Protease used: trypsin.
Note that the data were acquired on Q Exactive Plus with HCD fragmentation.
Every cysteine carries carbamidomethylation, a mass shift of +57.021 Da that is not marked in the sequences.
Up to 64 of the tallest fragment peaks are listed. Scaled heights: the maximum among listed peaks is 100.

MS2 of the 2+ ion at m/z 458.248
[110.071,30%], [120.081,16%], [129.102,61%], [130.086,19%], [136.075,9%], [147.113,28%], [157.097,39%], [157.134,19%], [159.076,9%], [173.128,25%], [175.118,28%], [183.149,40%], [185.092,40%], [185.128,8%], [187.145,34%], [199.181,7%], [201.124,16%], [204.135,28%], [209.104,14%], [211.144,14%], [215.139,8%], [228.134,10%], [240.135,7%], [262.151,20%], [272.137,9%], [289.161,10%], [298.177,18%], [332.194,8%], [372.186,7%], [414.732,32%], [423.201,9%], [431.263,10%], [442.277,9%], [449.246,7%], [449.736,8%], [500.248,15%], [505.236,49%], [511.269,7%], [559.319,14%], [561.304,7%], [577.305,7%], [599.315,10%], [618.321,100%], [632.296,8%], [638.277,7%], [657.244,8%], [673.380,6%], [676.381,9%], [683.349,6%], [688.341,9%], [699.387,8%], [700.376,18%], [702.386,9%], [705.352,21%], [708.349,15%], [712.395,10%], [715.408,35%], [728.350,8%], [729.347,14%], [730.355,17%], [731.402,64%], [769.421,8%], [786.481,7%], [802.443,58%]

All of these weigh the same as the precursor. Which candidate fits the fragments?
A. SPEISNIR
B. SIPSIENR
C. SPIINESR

SPIINESR (C). How many b and y ions match? 4 for A, 6 for B and 8 for C.

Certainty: 99%
Assignments: y5 at 618.32, y6 at 731.40, y4 at 505.24, b2 at 185.09, a2 at 157.10, y7++ at 414.73, y1 at 175.12, y2 at 262.15, b3 at 298.18, precursor-NH3++ at 449.74, precursor-H2O++ at 449.25